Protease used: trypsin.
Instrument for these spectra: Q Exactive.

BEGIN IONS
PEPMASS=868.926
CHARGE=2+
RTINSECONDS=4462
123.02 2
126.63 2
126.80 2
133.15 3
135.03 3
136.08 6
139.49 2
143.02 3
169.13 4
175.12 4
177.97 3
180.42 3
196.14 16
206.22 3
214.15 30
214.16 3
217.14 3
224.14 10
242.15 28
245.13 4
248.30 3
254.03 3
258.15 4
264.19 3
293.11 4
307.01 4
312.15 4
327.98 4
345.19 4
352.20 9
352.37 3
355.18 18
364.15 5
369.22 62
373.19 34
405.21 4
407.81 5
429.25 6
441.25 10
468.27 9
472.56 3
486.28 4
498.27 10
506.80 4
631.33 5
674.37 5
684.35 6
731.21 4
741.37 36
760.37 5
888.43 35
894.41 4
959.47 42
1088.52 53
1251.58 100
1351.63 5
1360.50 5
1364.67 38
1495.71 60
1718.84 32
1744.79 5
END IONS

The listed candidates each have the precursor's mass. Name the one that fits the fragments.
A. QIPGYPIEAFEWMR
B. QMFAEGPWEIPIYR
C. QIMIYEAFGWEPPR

C, namely QIMIYEAFGWEPPR. Match counts for b and y ions: 3 for A, 1 for B and 14 for C.

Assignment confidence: very strong, 99%
Ion assignments:
1251.58 y10
369.22 y3
1495.71 y12
1088.52 y9
959.47 y8
1364.67 y11
741.37 y6
888.43 y7
373.19 b3
214.15 a2
242.15 b2
355.18 b3-18
498.27 y4
224.14 b2-18
468.27 b4-18
352.20 y3-17
684.35 y5
136.08 imm. Y
364.15 internal-YEA
631.33 b5-18
760.37 b6-18
245.13 internal-IM
486.28 b4
175.12 y1
293.11 internal-YE
345.19 a3
217.14 internal-IM-28